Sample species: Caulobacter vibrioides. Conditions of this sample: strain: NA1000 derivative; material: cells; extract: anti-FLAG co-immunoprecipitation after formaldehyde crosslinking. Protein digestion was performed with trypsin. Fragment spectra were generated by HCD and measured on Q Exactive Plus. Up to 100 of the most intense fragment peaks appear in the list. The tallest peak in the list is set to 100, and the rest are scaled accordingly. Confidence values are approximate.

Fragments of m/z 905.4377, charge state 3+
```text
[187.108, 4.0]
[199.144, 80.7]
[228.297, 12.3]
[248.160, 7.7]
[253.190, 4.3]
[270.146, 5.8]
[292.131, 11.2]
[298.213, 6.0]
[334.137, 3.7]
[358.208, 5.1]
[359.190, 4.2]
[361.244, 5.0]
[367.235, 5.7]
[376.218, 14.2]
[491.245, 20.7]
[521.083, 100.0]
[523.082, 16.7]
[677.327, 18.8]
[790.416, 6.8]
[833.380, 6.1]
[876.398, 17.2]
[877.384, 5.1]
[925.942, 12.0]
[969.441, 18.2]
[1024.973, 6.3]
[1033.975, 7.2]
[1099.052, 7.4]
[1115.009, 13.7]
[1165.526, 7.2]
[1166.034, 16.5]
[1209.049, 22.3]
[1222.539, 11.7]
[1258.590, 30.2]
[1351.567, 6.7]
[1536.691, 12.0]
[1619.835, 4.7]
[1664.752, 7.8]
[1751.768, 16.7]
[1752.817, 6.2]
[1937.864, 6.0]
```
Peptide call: VVVSTYQSVSGAGKEGMDELWDQTK
Certainty: 0.99
Formula: C117H184N30O42S
Calculated mass: 2713.2905 Da
Mass error: +0.3 ppm
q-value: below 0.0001
Species: Caulobacter vibrioides
Precursor neutral mass: 2713.291 Da
Peaks accounted for: y2 (248.160); y3 (376.218); y4 (491.245); y5 (677.327); y6 (790.416); y9 (1165.526); y10 (1222.539); y11 (1351.567); y13 (1536.691); y15 (1664.752); y16 (1751.768); y16^2+ (876.398); y17^2+ (925.942); y18 (1937.864); y18^2+ (969.441); y20^2+ (1115.009); y22^2+ (1209.049); y23^2+ (1258.590); b2 (199.144); b3 (298.213); y3-18 (358.208); y3-17 (359.190); y19-17^2+ (1024.973); b4-18 (367.235); internal-VS (187.108); internal-YQ (292.131)